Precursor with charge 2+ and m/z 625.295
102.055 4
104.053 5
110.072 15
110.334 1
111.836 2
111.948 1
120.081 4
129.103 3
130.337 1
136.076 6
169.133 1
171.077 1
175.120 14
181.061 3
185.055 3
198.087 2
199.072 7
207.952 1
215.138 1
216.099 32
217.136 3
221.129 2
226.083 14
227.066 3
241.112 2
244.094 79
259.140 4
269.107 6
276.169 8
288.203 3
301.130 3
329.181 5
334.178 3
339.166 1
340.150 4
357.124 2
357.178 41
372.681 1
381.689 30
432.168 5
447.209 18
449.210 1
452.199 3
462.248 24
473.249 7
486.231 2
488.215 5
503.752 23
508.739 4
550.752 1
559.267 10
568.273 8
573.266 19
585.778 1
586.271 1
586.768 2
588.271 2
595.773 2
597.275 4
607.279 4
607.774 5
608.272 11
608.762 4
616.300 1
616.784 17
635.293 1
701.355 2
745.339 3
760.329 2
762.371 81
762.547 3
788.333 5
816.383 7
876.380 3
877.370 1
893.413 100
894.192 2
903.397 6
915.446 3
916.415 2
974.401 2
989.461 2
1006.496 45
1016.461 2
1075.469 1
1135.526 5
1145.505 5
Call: NEIMHYWTR
P(correct): 99%
Modifications: none | Chemical formula: C56H80N16O15S | Calculated monoisotopic mass: 1248.5710 Da | Bond coverage: 7 of 8 | Observed mass: 1248.575 Da | Termini: one end was not made by the enzyme
Fragment annotation: 175.120: y1; 276.169: y2; 462.248: y3; 762.371: y5; 381.689: y5++; 893.413: y6; 447.209: y6++; 1006.496: y7; 503.752: y7++; 568.273: y8++; 244.094: b2; 357.178: b3; 488.215: b4; 1075.469: b8; 259.140: y2-NH3; 745.339: y5-NH3; 372.681: y5-H2O++; 876.380: y6-NH3; 989.461: y7-NH3; 559.267: y8-H2O++; 226.083: b2-H2O; 227.066: b2-NH3; 339.166: b3-H2O; 340.150: b3-NH3; 216.099: a2; 329.181: a3; 616.784: precursor-NH3++; 241.112: int(MH-CO); 269.107: int(MH); 301.130: int(HY); 102.055: immonium E; 104.053: immonium M; 110.072: immonium H; 136.076: immonium Y

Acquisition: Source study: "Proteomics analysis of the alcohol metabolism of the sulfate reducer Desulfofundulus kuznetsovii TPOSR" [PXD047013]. The biological source of the sample is Desulfofundulus sp. TPOSR. The sample: strain: TPOSR (DSM 110707); genome: GCF_011393055.1; material: cells; treatment: lactate (20 mM) as electron donor; time: mid-exponential phase. The proteins had been digested by trypsin. Mass spectrometer: Orbitrap Exploris 480. Fragmentation method: HCD.